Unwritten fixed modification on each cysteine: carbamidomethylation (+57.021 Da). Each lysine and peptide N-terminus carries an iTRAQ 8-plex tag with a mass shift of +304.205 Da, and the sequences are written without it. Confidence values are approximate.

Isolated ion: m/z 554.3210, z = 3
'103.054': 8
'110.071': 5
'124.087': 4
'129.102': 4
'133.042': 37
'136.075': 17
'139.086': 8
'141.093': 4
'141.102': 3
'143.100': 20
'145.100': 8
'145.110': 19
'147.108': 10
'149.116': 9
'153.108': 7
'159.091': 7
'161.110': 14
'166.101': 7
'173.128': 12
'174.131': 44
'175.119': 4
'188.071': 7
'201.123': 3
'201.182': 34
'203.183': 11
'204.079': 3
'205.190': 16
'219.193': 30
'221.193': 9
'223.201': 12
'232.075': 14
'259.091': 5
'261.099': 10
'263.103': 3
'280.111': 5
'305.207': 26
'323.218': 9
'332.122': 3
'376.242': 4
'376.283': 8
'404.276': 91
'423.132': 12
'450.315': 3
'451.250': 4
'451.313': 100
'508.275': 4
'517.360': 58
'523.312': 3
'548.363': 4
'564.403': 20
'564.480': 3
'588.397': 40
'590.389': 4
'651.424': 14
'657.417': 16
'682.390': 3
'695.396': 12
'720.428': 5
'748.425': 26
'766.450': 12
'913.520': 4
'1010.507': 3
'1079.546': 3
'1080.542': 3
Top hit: VIACFDSLK
Conf.: 99%
Error: -4.1 ppm
Intensity explained: 53%
Cleavages seen: 8 of 8
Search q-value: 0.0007
Measured neutral mass: 1659.941 Da
Ion assignments: 451.313 is y1; 404.276 is b1; 517.360 is b2; 588.397 is b3; 133.042 is immonium C(cam); 305.207 is intact tag; 748.425 is b4; 564.403 is y2; 651.424 is y3; 232.075 is internal AC; 766.450 is y4; 173.128 is internal SL-CO; 376.283 is a1; 720.428 is a4; 913.520 is y5; 204.079 is internal AC-CO; 1080.542 is b7-H2O M+1; 1079.546 is b7-H2O; 201.123 is internal SL; 1010.507 is b6

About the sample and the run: Protein cleavage by trypsin. Data were collected on Q Exactive.